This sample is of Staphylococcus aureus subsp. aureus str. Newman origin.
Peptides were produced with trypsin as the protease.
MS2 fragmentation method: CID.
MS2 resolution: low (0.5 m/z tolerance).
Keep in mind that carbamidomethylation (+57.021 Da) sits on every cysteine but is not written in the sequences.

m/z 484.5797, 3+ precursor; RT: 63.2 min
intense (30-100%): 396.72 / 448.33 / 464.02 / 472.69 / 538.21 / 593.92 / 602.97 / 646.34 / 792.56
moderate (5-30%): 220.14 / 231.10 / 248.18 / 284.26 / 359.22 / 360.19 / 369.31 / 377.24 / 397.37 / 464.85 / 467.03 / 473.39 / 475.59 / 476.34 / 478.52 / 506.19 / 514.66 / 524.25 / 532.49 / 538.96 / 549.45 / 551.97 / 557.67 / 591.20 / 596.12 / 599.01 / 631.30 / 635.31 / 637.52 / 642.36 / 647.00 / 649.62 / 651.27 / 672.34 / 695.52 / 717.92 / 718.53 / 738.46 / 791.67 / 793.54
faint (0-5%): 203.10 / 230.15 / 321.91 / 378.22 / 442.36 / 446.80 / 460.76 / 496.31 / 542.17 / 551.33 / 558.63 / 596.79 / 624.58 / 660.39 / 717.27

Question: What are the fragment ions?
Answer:
mz,ion
220.14,a2
230.15,b2-H2O
248.18,b2
359.22,b3-H2O
369.31,y3
377.24,b3
378.22,b3 isotope
396.72,y6^2+
460.76,b7^2+
496.31,a4
506.19,b4-H2O
524.25,b4
532.49,y4
538.21,y8^2+
599.01,b9^2+
602.97,y9^2+
642.36,b5-H2O
646.34,y10^2+
649.62,b10^2+
660.39,b5
695.52,y5
792.56,y6
793.54,y6 isotope

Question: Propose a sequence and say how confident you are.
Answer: CSEFK[+8.0142]PYYLTK[+8.0142], probability 0.99

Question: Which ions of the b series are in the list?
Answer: b2, b3, b4, b5, b7, b9 and b10.

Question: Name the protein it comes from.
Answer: HTH-type transcriptional regulator SarR (sarR, Q7A2M3), residues 57 to 67.

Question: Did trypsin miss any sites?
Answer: Count: 0.